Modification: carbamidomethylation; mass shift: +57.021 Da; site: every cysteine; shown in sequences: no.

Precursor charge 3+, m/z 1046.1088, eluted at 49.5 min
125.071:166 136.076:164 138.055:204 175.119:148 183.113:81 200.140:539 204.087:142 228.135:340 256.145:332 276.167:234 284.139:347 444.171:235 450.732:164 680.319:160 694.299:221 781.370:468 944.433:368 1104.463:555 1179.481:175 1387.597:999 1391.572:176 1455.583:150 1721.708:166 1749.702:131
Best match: NLDENYCRNPDGETAPWCYTTSSETR, 0.90
Mods: only the fixed ones; Formula: C129H190N38O50S2; Calculated mass: 3135.2934 Da; Precursor error: +3.5 ppm; Matched intensity: 84%; Protein's organism: Equus caballus
What each peak is:
- y1, 175.119
- y2, 276.167
- y6, 680.319
- y7, 781.370
- y8, 944.433
- y9, 1104.463
- y11, 1387.597
- y11²⁺, 694.299
- b2, 228.135
- b9, 1179.481
- b11, 1391.572
- b15, 1749.702
- a2, 200.140
- int. PW-CO, 256.145
- int. PW, 284.139
- int. PWC, 444.171
- immonium Y, 136.076

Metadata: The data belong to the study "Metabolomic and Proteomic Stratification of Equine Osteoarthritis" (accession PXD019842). The biological source of the sample is Equus caballus. Sample details: material: synovial fluid; extract: ProteoMiner depleted. Proteins were digested with trypsin. Measurements were performed with Q Exactive as the instrument.